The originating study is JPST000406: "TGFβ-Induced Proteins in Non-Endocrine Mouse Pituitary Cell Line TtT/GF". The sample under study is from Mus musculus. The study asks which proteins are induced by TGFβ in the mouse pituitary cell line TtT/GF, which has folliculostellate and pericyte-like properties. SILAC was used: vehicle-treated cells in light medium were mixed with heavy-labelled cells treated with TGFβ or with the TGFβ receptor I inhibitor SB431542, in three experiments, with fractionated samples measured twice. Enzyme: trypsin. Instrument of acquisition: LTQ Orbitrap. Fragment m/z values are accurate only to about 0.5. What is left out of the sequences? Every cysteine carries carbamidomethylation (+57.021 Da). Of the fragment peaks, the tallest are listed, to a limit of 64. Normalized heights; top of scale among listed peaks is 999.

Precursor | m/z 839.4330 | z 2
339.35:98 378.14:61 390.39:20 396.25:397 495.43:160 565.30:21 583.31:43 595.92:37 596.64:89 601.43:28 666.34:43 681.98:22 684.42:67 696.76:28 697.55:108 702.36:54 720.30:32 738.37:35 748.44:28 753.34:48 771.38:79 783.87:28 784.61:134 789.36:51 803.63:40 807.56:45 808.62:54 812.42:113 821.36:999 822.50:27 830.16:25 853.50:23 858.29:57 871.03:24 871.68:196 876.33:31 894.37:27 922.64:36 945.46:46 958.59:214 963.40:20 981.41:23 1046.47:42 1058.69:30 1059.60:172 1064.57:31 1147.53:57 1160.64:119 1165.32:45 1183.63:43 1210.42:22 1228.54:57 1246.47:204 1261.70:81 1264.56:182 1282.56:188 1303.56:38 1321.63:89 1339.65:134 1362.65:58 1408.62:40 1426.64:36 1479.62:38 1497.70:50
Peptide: TTITTTTSSSTTVGSAR(+6)
Probability correct: 99%
Next best: none in contention
PTMs: a heavy SILAC label on R17; Theoretical neutral mass: 1676.8524 Da; Backbone bonds with an ion: 14 of 16; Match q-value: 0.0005; Source protein: Myeloid-associated differentiation marker (Myadm, O35682); Neutral mass: 1676.851 Da; Order not fixed by the main ion series: T1-I3
Identified fragments: y3 339.35, y4 396.25, y5 495.43, y6 596.64, y7 697.55, y8 784.61, y9 871.68, y10 958.59, y11 1059.60, y12 1160.64, y13 1261.70, y14 1362.65, y14(2+) 681.98, b7 720.30, b8 807.56, b9 894.37, b10 981.41, b12 1183.63, b13 1282.56, b14 1339.65, b15 1426.64, b16 1497.70, y9-18 853.50, b6-18 601.43, b7-18 702.36, b10-18 963.40, b11-18 1064.57, b13-18 1264.56, b14-18 1321.63, b15-18 1408.62